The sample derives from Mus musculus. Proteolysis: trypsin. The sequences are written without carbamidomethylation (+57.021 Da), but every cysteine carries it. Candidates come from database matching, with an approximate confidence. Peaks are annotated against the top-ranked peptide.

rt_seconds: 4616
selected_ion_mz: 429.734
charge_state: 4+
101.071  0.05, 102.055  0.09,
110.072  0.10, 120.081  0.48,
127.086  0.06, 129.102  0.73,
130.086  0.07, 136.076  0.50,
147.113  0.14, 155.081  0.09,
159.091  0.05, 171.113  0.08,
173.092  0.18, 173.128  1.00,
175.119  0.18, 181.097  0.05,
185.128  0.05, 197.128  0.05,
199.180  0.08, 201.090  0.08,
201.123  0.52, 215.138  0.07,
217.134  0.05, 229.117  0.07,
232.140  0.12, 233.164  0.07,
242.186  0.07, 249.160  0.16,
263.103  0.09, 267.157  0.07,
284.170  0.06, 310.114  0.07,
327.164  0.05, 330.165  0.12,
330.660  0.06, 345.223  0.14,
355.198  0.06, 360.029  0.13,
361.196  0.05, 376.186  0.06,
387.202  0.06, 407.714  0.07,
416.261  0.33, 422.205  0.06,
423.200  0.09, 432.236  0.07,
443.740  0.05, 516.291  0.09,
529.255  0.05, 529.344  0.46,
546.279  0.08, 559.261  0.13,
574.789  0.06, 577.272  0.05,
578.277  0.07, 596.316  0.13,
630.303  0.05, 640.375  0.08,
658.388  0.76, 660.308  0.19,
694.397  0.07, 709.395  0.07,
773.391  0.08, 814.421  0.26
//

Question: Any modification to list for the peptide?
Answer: Yes, the peptide is modified: oxidation on M12.

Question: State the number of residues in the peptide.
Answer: It has 14 residues.

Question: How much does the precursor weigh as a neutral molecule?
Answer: 1714.907 Da [(m/z − 1.00728) × 4].

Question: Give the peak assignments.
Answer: 129.102 (y(1)-18), 120.081 (imm F), 660.308 (y(5)), 147.113 (y(1)), 596.316 (y(5)-64), 559.261 (y(4)), 110.072 (imm H), 773.391 (y(6)), 130.086 (y(1)-17), 242.186 (b(2)), 709.395 (y(6)-64), 432.236 (b(11)(3+)), 330.660 (y(5)(2+)), 422.205 (y(3)), 574.789 (y(9)(2+)), 387.202 (y(6)(2+)), 101.071 (imm Q), 443.740 (y(7)(2+)), 630.303 (y(10)-17(2+))

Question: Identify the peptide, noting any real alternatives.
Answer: {"LKPTQFDLLTHM(+15.99)QK": "99%"}
Likely co-fragmented peptide: DHGLPGYNAWR, 3+, precursor 429.21. Ions: 175.119 (y(1)), 310.114 (b(3)), 361.196 (y(2)), 423.200 (b(4)), 546.279 (y(4)), 577.272 (b(6))